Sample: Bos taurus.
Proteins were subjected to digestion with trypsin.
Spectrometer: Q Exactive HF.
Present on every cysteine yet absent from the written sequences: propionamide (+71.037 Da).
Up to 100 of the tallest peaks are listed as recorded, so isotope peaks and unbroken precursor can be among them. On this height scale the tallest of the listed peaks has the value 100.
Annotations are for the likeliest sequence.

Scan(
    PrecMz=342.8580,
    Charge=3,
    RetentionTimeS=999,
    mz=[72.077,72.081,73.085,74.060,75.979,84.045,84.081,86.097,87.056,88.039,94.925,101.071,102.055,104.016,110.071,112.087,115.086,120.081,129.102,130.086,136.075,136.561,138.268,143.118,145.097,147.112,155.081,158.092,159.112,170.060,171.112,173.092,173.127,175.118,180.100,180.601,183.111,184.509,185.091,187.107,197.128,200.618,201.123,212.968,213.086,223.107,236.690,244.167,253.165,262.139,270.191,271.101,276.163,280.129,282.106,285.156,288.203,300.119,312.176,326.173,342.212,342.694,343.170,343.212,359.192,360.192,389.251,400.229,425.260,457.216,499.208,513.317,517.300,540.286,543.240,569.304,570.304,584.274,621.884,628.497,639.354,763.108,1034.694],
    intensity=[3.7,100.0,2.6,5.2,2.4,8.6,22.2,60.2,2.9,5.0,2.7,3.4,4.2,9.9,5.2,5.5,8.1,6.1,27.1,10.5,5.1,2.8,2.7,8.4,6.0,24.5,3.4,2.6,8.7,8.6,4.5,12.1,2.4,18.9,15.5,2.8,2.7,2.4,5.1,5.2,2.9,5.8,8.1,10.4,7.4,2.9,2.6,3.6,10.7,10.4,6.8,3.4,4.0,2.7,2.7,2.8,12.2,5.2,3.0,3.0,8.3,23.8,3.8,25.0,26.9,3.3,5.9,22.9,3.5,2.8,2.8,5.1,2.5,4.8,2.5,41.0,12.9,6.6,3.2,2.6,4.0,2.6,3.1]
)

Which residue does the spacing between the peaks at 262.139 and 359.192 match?
Measured gap 97.053 versus residue mass 97.053: a match to proline (P).

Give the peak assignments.
ion	m/z
immonium V	72.081
immonium V isotope	73.085
y1 2+	74.060
immonium K-NH3	84.081
immonium L/I	86.097
immonium D	88.039
immonium R-NH3	112.087
y1-H2O	129.102
y1-NH3	130.086
y1	147.112
b3-H2O 2+	175.118
y3 2+	180.100
y3 2+ isotope	180.601
PS internal	185.091
VP internal	197.128
PD internal	213.086
b2-NH3	253.165
y2	262.139
b2	270.191
PSD-H2O internal	282.106
b5 2+	285.156
PSD internal	300.119
b6-NH3 2+	326.173
y3	359.192
y3 isotope	360.192
b5	569.304
b5 isotope	570.304

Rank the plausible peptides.
LRPSDVPDK
Conf.: 0.98

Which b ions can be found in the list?
b2 and b5.

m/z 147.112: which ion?
The signal at m/z 147.112 is annotated y1: the last residue (K), charge 1+.